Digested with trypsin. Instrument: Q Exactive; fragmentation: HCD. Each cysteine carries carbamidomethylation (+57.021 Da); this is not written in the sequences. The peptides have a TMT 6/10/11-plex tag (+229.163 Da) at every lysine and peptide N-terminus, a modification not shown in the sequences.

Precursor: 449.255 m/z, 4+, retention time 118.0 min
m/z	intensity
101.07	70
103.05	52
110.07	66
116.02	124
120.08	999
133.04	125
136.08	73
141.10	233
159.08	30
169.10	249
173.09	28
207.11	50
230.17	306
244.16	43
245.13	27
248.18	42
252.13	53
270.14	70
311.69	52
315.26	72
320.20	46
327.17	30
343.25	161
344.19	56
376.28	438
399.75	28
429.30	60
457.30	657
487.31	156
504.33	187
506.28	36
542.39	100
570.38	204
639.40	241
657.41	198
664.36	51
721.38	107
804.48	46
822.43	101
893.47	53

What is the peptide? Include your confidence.
* LNISFPATGCQK, 99%

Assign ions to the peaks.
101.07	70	imm(Q)
103.05	52	n/a
110.07	66	n/a
116.02	124	n/a
120.08	999	imm(F)
133.04	125	imm(C(cam))
136.08	73	n/a
141.10	233	int PA-CO
159.08	30	int TG
169.10	249	int PA
173.09	28	int AT
207.11	50	n/a
230.17	306	whole tag
244.16	43	y2-NH3²⁺
245.13	27	int FP
248.18	42	n/a
252.13	53	int PAT-H2O
270.14	70	int PAT
311.69	52	n/a
315.26	72	a1
320.20	46	n/a
327.17	30	int PATG
343.25	161	b1
344.19	56	n/a
376.28	438	y1
399.75	28	n/a
429.30	60	a2
457.30	657	b2
487.31	156	y2-NH3
504.33	187	y2
506.28	36	n/a
542.39	100	a3
570.38	204	b3
639.40	241	b4-H2O
657.41	198	b4
664.36	51	y3
721.38	107	y4
804.48	46	b5
822.43	101	y5
893.47	53	y6

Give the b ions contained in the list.
b1, b2, b3, b4 and b5.

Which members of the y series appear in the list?
y1, y2, y3, y4, y5 and y6.

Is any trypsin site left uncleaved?
No, none.

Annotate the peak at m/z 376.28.
m/z 376.28 = y1; the last residue (K), charge 1+.